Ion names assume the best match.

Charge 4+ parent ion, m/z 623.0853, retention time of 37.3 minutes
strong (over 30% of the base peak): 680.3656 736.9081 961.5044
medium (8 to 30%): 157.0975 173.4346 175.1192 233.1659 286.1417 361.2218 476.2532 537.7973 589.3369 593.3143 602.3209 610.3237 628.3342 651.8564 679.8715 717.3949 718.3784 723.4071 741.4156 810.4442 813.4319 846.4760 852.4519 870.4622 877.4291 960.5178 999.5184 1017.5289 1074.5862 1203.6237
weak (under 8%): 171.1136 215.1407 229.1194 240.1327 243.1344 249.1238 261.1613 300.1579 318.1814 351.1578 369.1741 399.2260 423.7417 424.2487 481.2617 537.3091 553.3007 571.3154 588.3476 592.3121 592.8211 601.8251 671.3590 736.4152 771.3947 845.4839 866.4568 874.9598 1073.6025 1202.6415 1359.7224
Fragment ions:
y1 +R: 175.12
y3 +SV: 361.22
y4 +N(deam): 476.25
y5 +I: 589.34
y6 +E: 718.38
y7 +K: 846.48
y7++: 423.74
y8 +D: 961.50
y9 +L: 1074.59
y9++: 537.80
y10 +E: 1203.62
y10++: 602.32
y11++ +V: 651.86
y12 +G: 1359.72
y12++: 680.37
y13++ +L: 736.91
y14++ +F: 810.44
y15++ +E: 874.96
b5: 571.32
b6 +G: 628.33
b7 +L: 741.42
b8 +E: 870.46
b9 +F: 1017.53
y10-H2O++: 593.31
y12-H2O++: 671.36
y15-NH3++: 866.46
b2-H2O: 240.13
b5-H2O: 553.30
b6-H2O: 610.32
b7-H2O: 723.41
b8-H2O: 852.45
b9-H2O: 999.52
b15-H2O++: 813.43
internal GV: 157.10
internal GL: 171.11
internal LE-CO: 215.14
internal VE: 229.12
internal FL-CO: 233.17
internal LE: 243.13
internal FL: 261.16
internal GVE: 286.14
internal LEG: 300.16
internal FLG: 318.18
internal LGVE: 399.23
Sequence: EKALEGLEFLGVELDKEIN(deam)SVR
Assignment confidence: 99%
Mods: deamidation on N19
Formula: C110H181N27O38
Calculated monoisotopic mass: 2488.3061 Da
Explained intensity: 80%
Bonds covered: 16 of 21
Order not fixed by the main ion series: E1-E5, S20-V21

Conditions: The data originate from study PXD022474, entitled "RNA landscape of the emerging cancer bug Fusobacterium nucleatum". Species: Fusobacterium nucleatum subsp. nucleatum ATCC 23726. The study maps the RNA landscape of Fusobacterium nucleatum and tests the regulatory sRNA FoxI by proteomics. Total protein or outer membrane fractions were analysed from bacteria carrying an empty vector, a FoxI overexpression plasmid, or a plasmid expressing the mutant FoxI-3C, with a gel region of interest analysed. Recorded for this sample: strain: ATCC 23726. The proteins had been digested by trypsin. Fragment spectra were generated by HCD and measured on Orbitrap Fusion.